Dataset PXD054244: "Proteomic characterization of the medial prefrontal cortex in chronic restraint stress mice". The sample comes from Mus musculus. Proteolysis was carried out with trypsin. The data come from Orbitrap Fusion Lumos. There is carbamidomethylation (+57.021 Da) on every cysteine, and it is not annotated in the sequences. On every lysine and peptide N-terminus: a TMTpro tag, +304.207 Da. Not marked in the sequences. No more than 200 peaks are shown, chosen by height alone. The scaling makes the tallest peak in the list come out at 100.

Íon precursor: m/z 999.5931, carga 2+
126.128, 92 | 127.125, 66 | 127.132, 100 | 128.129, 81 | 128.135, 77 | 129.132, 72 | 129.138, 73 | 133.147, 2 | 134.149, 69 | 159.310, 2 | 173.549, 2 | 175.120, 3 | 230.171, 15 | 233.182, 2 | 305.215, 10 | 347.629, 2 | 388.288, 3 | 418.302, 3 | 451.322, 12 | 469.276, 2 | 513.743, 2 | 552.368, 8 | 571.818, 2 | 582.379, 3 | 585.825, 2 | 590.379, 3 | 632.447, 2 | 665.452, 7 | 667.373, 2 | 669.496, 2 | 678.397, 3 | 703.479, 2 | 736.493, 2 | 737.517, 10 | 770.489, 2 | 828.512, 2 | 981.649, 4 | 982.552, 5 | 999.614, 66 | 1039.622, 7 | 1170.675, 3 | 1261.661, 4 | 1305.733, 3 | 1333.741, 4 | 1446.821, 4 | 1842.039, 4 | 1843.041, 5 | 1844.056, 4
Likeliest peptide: KGMNMYLTK [almost certain, 99%]
Modified residues: only the fixed ones | Molecular formula: C71[13C]21H155N15[15N]6O22S2 | Theoretical neutral mass: 1997.1624 Da | Intensity explained: 83% | Protein match: Puromycin-sensitive aminopeptidase (Npepps, Q11011) | Location: 460-468 | Organism: Mus musculus | Measured neutral mass: 1997.172 Da | Order not shown by the fragments: G2-N4
Fragment annotation: 126.128 tag reporter | 127.125 tag reporter | 127.132 tag reporter | 128.129 tag reporter | 128.135 tag reporter | 129.132 tag reporter | 129.138 tag reporter | 133.147 tag reporter | 134.149 tag reporter | 305.215 tag ion | 451.322 y1+ | 552.368 y2+ | 585.825 b5++ | 665.452 y3+ | 667.373 b6++ | 737.517 b1+ | 828.512 y4+ | 1039.622 b4+ | 1170.675 b5+ | 1261.661 y8+ | 1305.733 a6+ | 1333.741 b6+ | 1446.821 b7+